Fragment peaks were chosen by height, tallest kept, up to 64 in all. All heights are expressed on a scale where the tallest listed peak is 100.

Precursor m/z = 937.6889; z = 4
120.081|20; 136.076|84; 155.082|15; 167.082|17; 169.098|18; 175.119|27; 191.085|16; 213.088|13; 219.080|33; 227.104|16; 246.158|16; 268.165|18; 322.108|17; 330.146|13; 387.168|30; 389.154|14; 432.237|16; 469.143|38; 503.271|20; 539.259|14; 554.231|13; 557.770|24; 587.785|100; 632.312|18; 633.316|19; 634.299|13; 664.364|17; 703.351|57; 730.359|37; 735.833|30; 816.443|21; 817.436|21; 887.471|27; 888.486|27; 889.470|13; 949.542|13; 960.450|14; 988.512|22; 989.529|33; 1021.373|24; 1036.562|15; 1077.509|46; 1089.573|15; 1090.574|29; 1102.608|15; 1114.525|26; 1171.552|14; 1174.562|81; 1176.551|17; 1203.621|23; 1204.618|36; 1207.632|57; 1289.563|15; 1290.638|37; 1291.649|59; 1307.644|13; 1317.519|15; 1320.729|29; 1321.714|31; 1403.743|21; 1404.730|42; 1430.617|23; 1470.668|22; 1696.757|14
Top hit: LDC[+57.0215]GASC[+57.0215]AADPGAALPAVLLGAPEPDSGPGPTQGSWER
Est. probability: 0.90
Intensity explained: 15%
Bond coverage: 11 of 37
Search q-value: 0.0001
Species: Homo sapiens
Observed mass: 3746.726 Da
Residues the ladder does not order: L1-C3, G4-D10, P11-A14, P16-A22, P23-E24, P25-S27, P29-G30, P31-Q33, G34-E37
Fragment assignments: y1 (175.12), b3 (389.15), y10 2+ (557.77), y5 (634.30), y14 2+ (735.83), y8 (960.45), b10 (1021.37), y10 (1114.53), y11 (1171.55), b14 (1317.52), b15 (1430.62), y14 (1470.67), y16 (1696.76)

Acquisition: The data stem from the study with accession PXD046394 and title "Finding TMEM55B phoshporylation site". Sample source (organism): Homo sapiens. Sample conditions: strain: U2OS; material: cells; genotype: TMEM55B wild type-GFP expression (adenovirus); extract: GFP pull-down, gel band, chymotrypsin digest. Mass spectrometer Orbitrap Fusion Lumos, fragmentation HCD.